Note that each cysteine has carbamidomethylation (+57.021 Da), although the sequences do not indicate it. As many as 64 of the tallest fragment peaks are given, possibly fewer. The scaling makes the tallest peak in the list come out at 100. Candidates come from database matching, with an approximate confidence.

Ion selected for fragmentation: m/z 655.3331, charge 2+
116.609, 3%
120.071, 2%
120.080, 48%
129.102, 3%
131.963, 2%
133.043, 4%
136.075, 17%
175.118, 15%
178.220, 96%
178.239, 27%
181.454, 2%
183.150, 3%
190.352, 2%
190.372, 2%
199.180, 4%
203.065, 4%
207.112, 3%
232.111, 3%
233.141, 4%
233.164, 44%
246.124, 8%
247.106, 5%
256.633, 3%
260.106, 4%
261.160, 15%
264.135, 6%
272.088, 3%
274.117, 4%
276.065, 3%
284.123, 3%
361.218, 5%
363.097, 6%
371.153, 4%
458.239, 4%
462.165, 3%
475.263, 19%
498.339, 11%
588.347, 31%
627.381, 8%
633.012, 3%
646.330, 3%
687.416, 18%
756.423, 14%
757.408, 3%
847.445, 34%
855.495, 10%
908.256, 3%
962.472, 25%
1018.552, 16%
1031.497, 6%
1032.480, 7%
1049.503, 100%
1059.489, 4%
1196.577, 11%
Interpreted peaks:
| m/z | ion |
|---|---|
| 175.118 | y1 |
| 361.218 | y3 |
| 475.263 | y4 |
| 588.347 | y5 |
| 687.416 | y6 |
| 847.445 | y7 |
| 962.472 | y8 |
| 1049.503 | y9 |
| 1196.577 | y10 |
| 261.160 | b2 |
| 458.239 | y4-NH3 |
| 1031.497 | y9-H2O |
| 1032.480 | y9-NH3 |
| 233.164 | a2 |
| 646.330 | precursor-H2O 2+ |
| 203.065 | int SD |
| 232.111 | int CV-CO |
| 260.106 | int CV |
| 276.065 | int DC |
| 363.097 | int SDC |
| 462.165 | int SDCV |
| 120.080 | imm. F |
| 133.043 | imm. C(cam) |
Candidate: LFSDCVINSVR
Confidence: 99%
Modifications: only the fixed ones; Precursor error: +1.5 ppm; Stretches of unproven order: S9-V10
Probably co-isolated: QYYVEEPLLR, 2+, precursor 655.34. Ions: y4 498.339, y5 627.381, y6 756.423, y7 855.495, y8 1018.552

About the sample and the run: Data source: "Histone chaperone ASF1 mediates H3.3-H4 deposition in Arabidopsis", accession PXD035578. Organism: Arabidopsis thaliana. Protease: trypsin. Fragmentation by HCD.